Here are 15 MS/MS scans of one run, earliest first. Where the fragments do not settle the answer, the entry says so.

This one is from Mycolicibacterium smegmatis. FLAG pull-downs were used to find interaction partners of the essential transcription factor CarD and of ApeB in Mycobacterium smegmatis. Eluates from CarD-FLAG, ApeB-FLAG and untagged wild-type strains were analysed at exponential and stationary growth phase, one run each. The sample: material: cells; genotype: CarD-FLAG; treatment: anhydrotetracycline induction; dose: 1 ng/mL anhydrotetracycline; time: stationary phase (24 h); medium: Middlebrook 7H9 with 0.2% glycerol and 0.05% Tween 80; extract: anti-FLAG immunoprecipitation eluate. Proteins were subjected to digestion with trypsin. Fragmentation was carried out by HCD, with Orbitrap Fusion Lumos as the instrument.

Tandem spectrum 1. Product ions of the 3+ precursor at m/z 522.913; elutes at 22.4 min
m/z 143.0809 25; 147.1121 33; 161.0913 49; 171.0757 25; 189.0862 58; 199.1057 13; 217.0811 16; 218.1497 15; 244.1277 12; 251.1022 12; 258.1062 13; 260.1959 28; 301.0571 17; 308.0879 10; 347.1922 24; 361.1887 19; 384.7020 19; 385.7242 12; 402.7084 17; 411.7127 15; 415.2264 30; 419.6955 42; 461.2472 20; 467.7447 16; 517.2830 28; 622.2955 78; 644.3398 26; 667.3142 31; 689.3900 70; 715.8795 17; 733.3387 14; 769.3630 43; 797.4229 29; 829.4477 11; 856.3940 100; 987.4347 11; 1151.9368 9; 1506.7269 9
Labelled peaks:
y1 +K	147.1121
y2 +A	218.1497
y3 +E	347.1922
y12++	733.3387
b2 +TD	217.0811
y11-NH3++	667.3142
a2	189.0862
Putative IDs:
#1 TDQDIHELMHEAK [0.90]
Neutral mass: 1565.717 Da
Order not shown by the fragments: Q3-H10

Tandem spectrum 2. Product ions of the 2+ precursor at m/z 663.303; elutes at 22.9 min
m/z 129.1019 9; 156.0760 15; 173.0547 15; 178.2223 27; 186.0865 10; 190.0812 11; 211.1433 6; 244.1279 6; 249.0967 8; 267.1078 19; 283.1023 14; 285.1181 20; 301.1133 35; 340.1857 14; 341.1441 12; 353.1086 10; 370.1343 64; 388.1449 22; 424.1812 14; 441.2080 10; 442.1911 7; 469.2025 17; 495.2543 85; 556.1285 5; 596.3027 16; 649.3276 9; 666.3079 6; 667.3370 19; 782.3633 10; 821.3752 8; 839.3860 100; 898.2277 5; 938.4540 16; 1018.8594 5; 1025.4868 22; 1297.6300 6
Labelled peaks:
y1 +H	156.0760
y2 +E	285.1181
y4 +PI	495.2543
y5 +T	596.3027
y6 +A	667.3370
y7 +D	782.3633
y8 +G	839.3860
y9 +V	938.4540
y10 +S	1025.4868
b2 +DG	173.0547
b3 +Q	301.1133
b4 +S	388.1449
y2-H2O	267.1078
y6-H2O	649.3276
y8-H2O	821.3752
b3-H2O	283.1023
b4-H2O	370.1343
b5-H2O	469.2025
internal-GQ	186.0865
internal-PI	211.1433
internal-SVG	244.1279
internal-PIE	340.1857
Putative IDs:
#1 DGQSVGDATPIEH [0.99]
Neutral mass: 1324.591 Da
Order not shown by the fragments: D1-G2, P10-I11

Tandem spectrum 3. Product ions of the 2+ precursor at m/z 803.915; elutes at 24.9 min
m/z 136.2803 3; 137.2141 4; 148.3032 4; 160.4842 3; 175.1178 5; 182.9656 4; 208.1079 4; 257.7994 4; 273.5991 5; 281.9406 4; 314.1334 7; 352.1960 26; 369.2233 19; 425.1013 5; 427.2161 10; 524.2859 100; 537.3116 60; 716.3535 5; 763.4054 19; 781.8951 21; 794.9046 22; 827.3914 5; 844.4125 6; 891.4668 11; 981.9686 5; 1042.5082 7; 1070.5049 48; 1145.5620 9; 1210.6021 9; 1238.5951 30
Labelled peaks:
y1 +R	175.1178
y3 +PP	369.2233
y5 +PA	537.3116
y7 +PE	763.4054
y8 +Q	891.4668
y9++ +R	524.2859
b6	716.3535
b7 +Q	844.4125
b9 +PE	1070.5049
b11 +PA	1238.5951
y3-NH3	352.1960
y10-NH3	1145.5620
b3-H2O	314.1334
b4-H2O	427.2161
b7-NH3	827.3914
a9	1042.5082
a11	1210.6021
precursor-H2O++	794.9046
Putative IDs:
#1 [+42.0106]-STTLDRQPEPAPPR [0.90]
Neutral mass: 1605.815 Da
Order not shown by the fragments: S1-D5, P8-E9, P10-A11

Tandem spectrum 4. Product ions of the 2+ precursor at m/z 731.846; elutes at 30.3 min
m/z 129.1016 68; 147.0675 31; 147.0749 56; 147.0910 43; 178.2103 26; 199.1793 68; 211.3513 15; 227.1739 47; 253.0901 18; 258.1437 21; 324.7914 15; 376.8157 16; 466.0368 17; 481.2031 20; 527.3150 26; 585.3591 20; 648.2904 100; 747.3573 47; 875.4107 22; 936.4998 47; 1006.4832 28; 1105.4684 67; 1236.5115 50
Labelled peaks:
y5	648.2904
y6 +V	747.3573
y7 +Q	875.4107
y9 +DD	1105.4684
y10 +M	1236.5115
b2 +LL	227.1739
a2	199.1793
Putative IDs:
#1 LLMDDQVSEEQR [0.90]
Neutral mass: 1461.677 Da
Order not shown by the fragments: S8-R12

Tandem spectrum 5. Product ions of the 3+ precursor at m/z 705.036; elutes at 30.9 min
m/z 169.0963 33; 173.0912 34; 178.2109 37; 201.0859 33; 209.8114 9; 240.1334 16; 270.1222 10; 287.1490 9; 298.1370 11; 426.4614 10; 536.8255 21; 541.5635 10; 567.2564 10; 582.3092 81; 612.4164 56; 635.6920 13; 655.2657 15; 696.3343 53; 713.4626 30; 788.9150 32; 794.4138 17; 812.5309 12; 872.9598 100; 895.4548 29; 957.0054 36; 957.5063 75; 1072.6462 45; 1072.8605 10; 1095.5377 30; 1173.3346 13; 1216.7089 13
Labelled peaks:
y5	612.4164
y6 +T	713.4626
y7 +V	812.5309
y9 +PY	1072.6462
y9++	536.8255
y11 +GS	1216.7089
y15++	788.9150
y17++ +PA	872.9598
y19++ +PA	957.0054
b2 +AE	201.0859
b3 +P	298.1370
a2	173.0912
internal-PA	169.0963
internal-APA	240.1334
y19++ iso1	957.5063
Putative IDs:
#1 AEPAPAASSDGSPYVTPLVRK [0.90]
Neutral mass: 2112.086 Da
Order not shown by the fragments: A1-E2, P5-A6, A7-D10, G11-S12, P13-Y14, P17-K21

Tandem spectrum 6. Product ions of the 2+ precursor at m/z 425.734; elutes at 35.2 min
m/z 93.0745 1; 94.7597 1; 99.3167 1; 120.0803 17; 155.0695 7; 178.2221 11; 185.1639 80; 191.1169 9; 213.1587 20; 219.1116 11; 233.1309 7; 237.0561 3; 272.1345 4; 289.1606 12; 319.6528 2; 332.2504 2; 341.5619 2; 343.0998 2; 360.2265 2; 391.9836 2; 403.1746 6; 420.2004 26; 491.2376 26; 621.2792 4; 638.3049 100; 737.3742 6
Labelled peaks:
y3 +GGR	289.1606
y4 +M	420.2004
y5 +A	491.2376
y6 +F	638.3049
y6++	319.6528
y7 +V	737.3742
b2 +LV	213.1587
b3 +F	360.2265
y3-NH3	272.1345
y4-NH3	403.1746
y6-NH3	621.2792
a2	185.1639
internal-FA-CO	191.1169
internal-FA	219.1116
Imm-F	120.0803
Putative IDs:
#1 LVFAMGGR [0.99]
Neutral mass: 849.453 Da
Order not shown by the fragments: G6-R8

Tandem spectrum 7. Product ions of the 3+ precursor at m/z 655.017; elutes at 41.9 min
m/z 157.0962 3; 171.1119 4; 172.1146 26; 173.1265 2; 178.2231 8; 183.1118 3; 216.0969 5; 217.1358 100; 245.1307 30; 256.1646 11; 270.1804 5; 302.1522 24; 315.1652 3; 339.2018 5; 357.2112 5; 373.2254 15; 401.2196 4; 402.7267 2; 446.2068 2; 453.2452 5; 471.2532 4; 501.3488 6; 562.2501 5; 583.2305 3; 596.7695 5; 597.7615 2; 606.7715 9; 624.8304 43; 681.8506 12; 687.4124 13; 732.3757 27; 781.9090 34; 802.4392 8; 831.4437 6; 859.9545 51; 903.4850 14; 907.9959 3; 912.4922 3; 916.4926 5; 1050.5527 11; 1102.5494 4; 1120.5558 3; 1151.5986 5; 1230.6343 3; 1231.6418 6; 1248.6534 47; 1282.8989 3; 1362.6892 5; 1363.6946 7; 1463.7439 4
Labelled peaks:
y3++ +VVK	173.1265
y4 +R	501.3488
y6 +AD	687.4124
y7 +D	802.4392
y8 +T	903.4850
y9 +F	1050.5527
y10 +T	1151.5986
y11 +P	1248.6534
y11++	624.8304
y12 +N	1362.6892
y12++	681.8506
y13 +T	1463.7439
y13++	732.3757
y14++ +V	781.9090
y15++ +V	831.4437
y16++ +G	859.9545
y17++ +L	916.4926
b2 +ML	245.1307
b3 +G	302.1522
b4 +V	401.2196
y11-H2O	1230.6343
a2	217.1358
a4	373.2254
internal-GV	157.0962
internal-LG	171.1119
internal-TN	216.0969
internal-GVV	256.1646
internal-LGV	270.1804
internal-VTN	315.1652
internal-GVVT	357.2112
internal-PTFTD	562.2501
y12 iso1	1363.6946
Putative IDs:
#1 MLGVVTNPTFTDADRVVK [0.99]
Neutral mass: 1962.029 Da
Order not shown by the fragments: A13-D14, V16-K18

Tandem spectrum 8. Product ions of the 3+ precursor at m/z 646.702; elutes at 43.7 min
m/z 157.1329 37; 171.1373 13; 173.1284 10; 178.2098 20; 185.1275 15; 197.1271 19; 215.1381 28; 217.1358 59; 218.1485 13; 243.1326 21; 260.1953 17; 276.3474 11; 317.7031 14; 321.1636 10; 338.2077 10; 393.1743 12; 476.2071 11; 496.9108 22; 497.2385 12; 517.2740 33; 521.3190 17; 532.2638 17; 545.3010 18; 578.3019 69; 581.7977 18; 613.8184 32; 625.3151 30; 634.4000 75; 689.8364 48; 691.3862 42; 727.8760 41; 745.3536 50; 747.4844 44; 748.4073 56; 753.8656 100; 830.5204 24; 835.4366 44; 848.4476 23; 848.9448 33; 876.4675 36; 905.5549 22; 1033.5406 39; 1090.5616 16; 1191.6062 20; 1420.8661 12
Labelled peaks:
y6	578.3019
y7 +L	691.3862
y8 +G	748.4073
y9 +S	835.4366
y11 +PT	1033.5406
y11++	517.2740
y12 +G	1090.5616
y13 +T	1191.6062
b5	521.3190
b6 +L	634.4000
b6++	317.7031
b7 +I	747.4844
b9 +TG	905.5549
b8-H2O	830.5204
internal-AL-CO	157.1329
internal-AL	185.1275
internal-PV	197.1271
internal-IT	215.1381
Putative IDs:
#1 PRPVALITGPTSGLGAGFAR [0.90]
Neutral mass: 1937.084 Da
Order not shown by the fragments: P1-A5, P10-T11, G15-R20

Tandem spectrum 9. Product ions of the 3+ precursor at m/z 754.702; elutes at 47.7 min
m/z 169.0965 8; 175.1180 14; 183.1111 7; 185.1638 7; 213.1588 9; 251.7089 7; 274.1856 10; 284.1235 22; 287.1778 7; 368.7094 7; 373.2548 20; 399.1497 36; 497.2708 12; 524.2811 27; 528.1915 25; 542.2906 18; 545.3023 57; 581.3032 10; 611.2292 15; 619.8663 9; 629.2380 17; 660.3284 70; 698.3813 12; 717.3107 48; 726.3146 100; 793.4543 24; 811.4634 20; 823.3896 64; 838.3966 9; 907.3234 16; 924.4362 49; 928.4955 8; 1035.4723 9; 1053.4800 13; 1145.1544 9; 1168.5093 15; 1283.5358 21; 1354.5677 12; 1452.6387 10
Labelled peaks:
y1 +R	175.1180
y2 +V	274.1856
y3 +V	373.2548
y5 +GD	545.3023
y6 +D	660.3284
y7 +Y	823.3896
y8 +T	924.4362
y9 +E	1053.4800
y10 +D	1168.5093
y11 +D	1283.5358
y12 +A	1354.5677
y13++ +P	726.3146
b7	542.2906
b10 +LGV	811.4634
y9-H2O	1035.4723
y13-H2O++	717.3107
b7-H2O	524.2811
b10-H2O	793.4543
internal-PA	169.0965
internal-VL-CO	185.1638
internal-VL	213.1588
internal-PAD	284.1235
internal-PADD	399.1497
internal-PADDE	528.1915
internal-PADDET	629.2380
Putative IDs:
#1 LGGSAGVLGVPADDETYDGDVVR [0.99]
Neutral mass: 2261.084 Da
Order not shown by the fragments: L1-V7, L8-V10, G19-D20

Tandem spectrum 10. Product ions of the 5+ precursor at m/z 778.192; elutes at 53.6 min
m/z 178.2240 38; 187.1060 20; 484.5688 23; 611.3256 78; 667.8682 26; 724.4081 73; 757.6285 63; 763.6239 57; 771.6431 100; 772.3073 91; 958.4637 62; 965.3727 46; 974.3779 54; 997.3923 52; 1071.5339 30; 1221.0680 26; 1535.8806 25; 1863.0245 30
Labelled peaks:
y9	958.4637
b11++	611.3256
b12++ +I	667.8682
b13++ +L	724.4081
Putative IDs:
#1 VFGGRLHPTQQILPPGMPGYEEFTLYPGPDMDKAK [0.60]
Neutral mass: 3885.924 Da

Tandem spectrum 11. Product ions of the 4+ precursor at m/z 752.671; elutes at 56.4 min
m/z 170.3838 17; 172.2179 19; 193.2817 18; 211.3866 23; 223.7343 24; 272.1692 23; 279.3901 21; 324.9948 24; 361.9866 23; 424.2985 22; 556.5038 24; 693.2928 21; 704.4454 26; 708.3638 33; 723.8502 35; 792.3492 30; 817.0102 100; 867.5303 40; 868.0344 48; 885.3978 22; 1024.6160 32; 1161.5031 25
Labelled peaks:
y13++	704.4454
y15++ +PQ	817.0102
y16++ +T	867.5303
b10	1161.5031
y16++ iso1	868.0344
Putative IDs:
#1 ERMTTQDVEAITPQTLINIRPVVAAIK [0.60]
Neutral mass: 3006.655 Da

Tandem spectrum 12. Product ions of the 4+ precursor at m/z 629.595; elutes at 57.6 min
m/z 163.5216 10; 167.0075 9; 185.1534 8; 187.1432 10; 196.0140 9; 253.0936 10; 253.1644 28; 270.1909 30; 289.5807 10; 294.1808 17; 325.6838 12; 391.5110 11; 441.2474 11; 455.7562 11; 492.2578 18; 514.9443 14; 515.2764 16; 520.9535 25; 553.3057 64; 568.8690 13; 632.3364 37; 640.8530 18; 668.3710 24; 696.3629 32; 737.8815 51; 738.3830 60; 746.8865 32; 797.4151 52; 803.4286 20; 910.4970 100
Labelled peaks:
y2 +FK	294.1808
y3 +F	441.2474
y5 +NL	668.3710
y6 +E	797.4151
y7 +L	910.4970
y7++	455.7562
b2 +LR	270.1909
b5 +PGE	553.3057
b6++ +P	325.6838
b12++	632.3364
b13++ +Q	696.3629
b14++ +T	746.8865
b15++ +L	803.4286
b2-NH3	253.1644
b14-H2O++	737.8815
b14-H2O++ iso1	738.3830
Putative IDs:
#1 LRPGEPPTKESAQTLLENLFFK [0.99]
Neutral mass: 2514.351 Da
Order not shown by the fragments: L1-R2, P3-E5, P7-A12, N18-L19, F21-K22

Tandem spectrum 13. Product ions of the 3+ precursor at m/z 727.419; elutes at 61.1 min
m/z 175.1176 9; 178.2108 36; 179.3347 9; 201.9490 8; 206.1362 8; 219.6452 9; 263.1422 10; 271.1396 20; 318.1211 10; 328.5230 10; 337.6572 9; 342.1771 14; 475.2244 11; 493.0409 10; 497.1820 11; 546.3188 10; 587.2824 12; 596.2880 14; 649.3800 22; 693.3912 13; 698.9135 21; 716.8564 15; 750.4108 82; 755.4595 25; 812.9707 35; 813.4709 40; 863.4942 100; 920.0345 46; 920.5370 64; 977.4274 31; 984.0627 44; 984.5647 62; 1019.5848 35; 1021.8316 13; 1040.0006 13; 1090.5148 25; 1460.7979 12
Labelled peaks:
y1 +R	175.1176
y7	813.4709
y12++	649.3800
y13++ +V	698.9135
y14++ +L	755.4595
y15++ +D	812.9707
y16++ +T	863.4942
y17++ +L	920.0345
y19++ +GA	984.0627
y20++ +A	1019.5848
b4	271.1396
b5 +A	342.1771
y17++ iso1	920.5370
y19++ iso1	984.5647
Putative IDs:
#1 AAAGALTDLVSAGRIPSLLVER [0.99]
Neutral mass: 2179.235 Da
Order not shown by the fragments: S11-I15, P16-E21
Likely also present: IGEYYHDVLTQLGFNATLK (3+, m/z 728.05): y5 546.3188, y6 693.3912, y7 750.4108, b8 977.4274, b9 1090.5148

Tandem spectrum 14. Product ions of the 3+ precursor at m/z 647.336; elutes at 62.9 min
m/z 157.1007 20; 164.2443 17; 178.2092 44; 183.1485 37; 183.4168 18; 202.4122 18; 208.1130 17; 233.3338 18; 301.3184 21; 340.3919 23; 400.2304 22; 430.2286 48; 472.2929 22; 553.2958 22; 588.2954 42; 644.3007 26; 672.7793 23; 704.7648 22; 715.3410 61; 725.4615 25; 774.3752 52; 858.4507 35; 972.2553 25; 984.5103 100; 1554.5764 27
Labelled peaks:
y4	430.2286
y6 +SA	588.2954
y7 +W	774.3752
y9 +PI	984.5103
b6	644.3007
b7 +A	715.3410
Putative IDs:
#1 C[+57.0215]LDAALALQPIWSAPADK [0.90]
Neutral mass: 1938.986 Da
Order not shown by the fragments: C1-L6, L8-Q9, P10-I11, S13-A14, P15-K18

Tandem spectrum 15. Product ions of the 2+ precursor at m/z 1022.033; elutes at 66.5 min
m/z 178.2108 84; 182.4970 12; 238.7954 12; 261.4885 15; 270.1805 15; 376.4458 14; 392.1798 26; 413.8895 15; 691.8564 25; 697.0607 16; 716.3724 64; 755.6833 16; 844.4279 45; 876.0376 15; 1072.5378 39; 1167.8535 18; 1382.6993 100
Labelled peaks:
y6	716.3724
y8 +GA	844.4279
y10 +VE	1072.5378
y13 +PNV	1382.6993
y13++	691.8564
b3 +GVL	270.1805
internal-LYD	392.1798
Putative IDs:
#1 GVLYDLPNVVEGAPEMLAR [0.90]
Neutral mass: 2042.051 Da
Order not shown by the fragments: G1-L3, Y4-L6, P7-V9, V10-E11, G12-A13, P14-R19